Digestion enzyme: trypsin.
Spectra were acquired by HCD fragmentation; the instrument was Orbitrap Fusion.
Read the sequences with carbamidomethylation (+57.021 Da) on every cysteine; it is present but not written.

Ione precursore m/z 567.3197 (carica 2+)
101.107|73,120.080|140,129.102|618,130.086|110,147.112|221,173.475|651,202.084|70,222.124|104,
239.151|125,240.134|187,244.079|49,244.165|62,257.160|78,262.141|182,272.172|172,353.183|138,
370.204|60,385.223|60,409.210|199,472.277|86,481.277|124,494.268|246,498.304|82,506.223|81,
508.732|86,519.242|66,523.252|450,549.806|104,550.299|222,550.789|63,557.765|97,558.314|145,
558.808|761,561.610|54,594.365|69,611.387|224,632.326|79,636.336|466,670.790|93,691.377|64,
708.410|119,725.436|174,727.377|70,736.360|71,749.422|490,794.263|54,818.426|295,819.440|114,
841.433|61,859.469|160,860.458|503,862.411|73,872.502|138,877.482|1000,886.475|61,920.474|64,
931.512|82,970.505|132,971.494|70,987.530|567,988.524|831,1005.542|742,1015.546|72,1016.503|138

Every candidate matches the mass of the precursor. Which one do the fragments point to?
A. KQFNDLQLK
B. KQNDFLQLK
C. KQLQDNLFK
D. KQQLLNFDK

Result: D, KQQLLNFDK. Count the b and y ions that match: 6 for A, 6 for B, 9 for C and 16 for D.

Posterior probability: 0.99
Fragment assignments: 877.48 -> y7; 988.52 -> y8-NH3; 558.81 -> p-NH3++; 1005.54 -> y8; 129.10 -> y1-H2O; 987.53 -> b8; 860.46 -> y7-NH3; 749.42 -> y6; 636.34 -> y5; 523.25 -> y4; 494.27 -> b8++; 611.39 -> b5; 147.11 -> y1; 409.21 -> y3; 240.13 -> b2-NH3; 262.14 -> y2; 725.44 -> b6; 859.47 -> y7-H2O; 558.31 -> p-H2O++; 120.08 -> Imm-F; 872.50 -> b7; 970.51 -> b8-NH3; 239.15 -> b2-H2O; 481.28 -> b4-NH3; 708.41 -> b6-NH3; 130.09 -> y1-NH3; 498.30 -> b4; 506.22 -> y4-NH3; 257.16 -> b2; 101.11 -> a1; 594.37 -> b5-NH3; 385.22 -> b3